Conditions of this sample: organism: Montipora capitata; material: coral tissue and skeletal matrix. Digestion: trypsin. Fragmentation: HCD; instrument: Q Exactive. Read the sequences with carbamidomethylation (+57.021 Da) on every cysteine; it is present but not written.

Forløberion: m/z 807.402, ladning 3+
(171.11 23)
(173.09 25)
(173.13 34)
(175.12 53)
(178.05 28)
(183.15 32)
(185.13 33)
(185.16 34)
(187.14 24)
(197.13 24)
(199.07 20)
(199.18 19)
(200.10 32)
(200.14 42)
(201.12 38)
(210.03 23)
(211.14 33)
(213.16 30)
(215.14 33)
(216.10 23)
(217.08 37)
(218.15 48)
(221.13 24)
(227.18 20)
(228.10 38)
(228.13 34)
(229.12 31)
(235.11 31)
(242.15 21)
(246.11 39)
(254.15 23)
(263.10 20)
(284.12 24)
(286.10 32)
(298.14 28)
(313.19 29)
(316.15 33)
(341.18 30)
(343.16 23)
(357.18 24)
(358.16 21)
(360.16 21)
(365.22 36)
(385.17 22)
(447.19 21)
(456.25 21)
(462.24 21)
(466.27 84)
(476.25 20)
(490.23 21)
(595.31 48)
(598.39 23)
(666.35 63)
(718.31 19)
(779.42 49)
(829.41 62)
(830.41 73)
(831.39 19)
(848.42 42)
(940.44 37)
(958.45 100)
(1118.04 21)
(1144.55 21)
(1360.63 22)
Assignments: none made
Possible sequences: unidentified
Neutral mass: 2419.184 Da